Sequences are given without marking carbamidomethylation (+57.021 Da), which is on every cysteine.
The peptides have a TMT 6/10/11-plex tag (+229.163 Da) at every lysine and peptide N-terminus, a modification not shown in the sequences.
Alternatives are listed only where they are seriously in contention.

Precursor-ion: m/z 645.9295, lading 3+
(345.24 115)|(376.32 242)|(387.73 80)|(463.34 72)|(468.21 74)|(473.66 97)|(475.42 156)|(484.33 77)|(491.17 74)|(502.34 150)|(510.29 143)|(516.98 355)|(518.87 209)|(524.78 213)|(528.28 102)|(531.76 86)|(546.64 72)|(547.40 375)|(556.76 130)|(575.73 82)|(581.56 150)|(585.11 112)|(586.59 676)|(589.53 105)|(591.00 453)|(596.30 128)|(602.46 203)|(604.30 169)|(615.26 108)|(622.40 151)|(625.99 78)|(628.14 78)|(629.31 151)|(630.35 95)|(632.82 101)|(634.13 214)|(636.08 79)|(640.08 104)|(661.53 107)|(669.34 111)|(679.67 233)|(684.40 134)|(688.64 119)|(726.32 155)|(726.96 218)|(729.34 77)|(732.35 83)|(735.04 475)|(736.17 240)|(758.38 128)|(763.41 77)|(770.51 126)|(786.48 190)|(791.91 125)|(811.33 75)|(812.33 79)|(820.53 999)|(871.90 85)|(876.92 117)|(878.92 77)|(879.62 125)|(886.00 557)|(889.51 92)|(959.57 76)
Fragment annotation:
345.24 → b1+
468.21 → y5+
502.34 → b9++
575.73 → b10++
604.30 → b11++
615.26 → y6+
632.82 → b12++
640.08 → precursor-H2O+++
661.53 → b13++
669.34 → b5-H2O+
729.34 → y8+
735.04 → b14++
758.38 → b6+
763.41 → b15++
786.48 → y9+
791.91 → b16++
811.33 → b17-H2O++
820.53 → b17++
886.00 → b18++
889.51 → b7+
Shortlist:
1. DPGMGAMGGM[+15.9949]GGGM[+15.9949]GGGMF - fair
2. DPGMGAM[+15.9949]GGMGGGM[+15.9949]GGGMF - speculative
The site of the modification is ambiguous.
Protein match: 60 kDa heat shock protein, mitochondrial (HSPD1, P10809) | Species: Homo sapiens

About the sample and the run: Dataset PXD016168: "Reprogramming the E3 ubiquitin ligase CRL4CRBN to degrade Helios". The specimen is from Homo sapiens. The sample: run type: fraction series; strain: Jurkat; material: cells; health: T-cell acute lymphoblastic leukemia cell line; time: 4 hours; tmt channels: vehicle (DMSO) x3, ALV1 1 µM, ALV2 1 µM; fraction: 22. The sample was digested using trypsin. The instrument in this experiment was Orbitrap Fusion Lumos; ions were fragmented by CID. Fragment masses are of low resolution, good to about 0.5 m/z.